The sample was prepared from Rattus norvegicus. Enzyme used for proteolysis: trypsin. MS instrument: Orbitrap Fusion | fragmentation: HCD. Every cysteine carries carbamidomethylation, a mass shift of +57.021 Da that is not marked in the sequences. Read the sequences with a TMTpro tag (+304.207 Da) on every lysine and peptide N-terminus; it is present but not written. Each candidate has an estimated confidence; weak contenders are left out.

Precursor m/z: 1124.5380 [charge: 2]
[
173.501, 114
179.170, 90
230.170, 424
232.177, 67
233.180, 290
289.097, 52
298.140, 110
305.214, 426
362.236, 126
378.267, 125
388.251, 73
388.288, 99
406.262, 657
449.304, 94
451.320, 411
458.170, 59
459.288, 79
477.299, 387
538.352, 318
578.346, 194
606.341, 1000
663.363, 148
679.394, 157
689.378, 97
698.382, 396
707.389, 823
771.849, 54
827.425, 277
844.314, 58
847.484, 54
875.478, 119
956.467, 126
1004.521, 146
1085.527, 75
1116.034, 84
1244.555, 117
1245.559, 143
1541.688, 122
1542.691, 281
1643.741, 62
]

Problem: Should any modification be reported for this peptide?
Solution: No reportable modification.

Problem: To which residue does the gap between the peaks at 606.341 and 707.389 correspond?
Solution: Between the peaks lies a gap of 101.048, matching threonine (T), for which the residue mass is 101.048.

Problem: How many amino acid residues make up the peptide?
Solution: 14 residues.

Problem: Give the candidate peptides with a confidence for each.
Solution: TAETPAECQEECSK
Conf.: 99%
Other candidates: none close

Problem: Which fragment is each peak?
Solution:
y(1)+	451.320
y(2)+	538.352
y(3)+	698.382
y(4)+	827.425
y(5)+	956.467
y(7)+	1244.555
y(10)+	1541.688
b(1)+	406.262
b(2)+	477.299
b(3)+	606.341
b(4)+	707.389
b(6)+	875.478
b(7)+	1004.521
b(2)-H2O+	459.288
b(4)-H2O+	689.378
a(1)+	378.267
a(2)+	449.304
a(3)+	578.346
a(4)+	679.394
a(6)+	847.484
p-NH3++	1116.034
int(CQ)	289.097
int(PAE)	298.140
int(PAEC)	458.170
whole tag	305.214
y(7)+ isotope	1245.559

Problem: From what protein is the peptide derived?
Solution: Tankyrase 1 binding protein 1 (Tnks1bp1, D3ZF26), residues 219 to 232.

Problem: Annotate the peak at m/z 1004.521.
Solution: What appears at m/z 1004.521 is b(7)+, namely the first 7 residues (TAETPAE), charge 1+.

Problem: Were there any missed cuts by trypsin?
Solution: None.

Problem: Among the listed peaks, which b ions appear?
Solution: b1, b2, b3, b4, b6 and b7.